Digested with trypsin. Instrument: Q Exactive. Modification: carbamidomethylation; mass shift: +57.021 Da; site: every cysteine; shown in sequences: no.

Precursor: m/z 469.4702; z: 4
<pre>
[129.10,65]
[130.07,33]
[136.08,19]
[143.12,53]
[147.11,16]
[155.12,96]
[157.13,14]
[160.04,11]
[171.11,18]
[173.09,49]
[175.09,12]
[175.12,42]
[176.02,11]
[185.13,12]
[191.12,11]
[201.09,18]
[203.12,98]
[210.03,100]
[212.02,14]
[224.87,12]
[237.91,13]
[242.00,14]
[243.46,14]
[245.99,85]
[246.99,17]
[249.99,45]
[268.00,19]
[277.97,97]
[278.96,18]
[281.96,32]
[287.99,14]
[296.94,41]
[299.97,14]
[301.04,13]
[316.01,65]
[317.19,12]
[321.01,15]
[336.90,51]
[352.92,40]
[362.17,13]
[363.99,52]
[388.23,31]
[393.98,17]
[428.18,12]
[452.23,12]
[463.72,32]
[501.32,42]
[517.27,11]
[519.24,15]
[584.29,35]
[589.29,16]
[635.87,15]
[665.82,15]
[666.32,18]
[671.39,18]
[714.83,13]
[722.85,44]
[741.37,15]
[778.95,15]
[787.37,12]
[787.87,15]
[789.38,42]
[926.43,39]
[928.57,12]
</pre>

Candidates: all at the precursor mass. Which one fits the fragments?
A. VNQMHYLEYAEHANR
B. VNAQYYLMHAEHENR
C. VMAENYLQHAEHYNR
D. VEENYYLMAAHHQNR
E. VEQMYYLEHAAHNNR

Best fit: C

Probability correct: 0.99
Matched peaks:
136.08  imm(Y)
175.12  y1
203.12  a2
452.23  y3
463.72  y7++
519.24  y8-NH3++
584.29  y9++
589.29  y4
665.82  y10++
666.32  y10++ iso1
722.85  y11++
787.37  y12++
787.87  y12++ iso1
789.38  y6
926.43  y7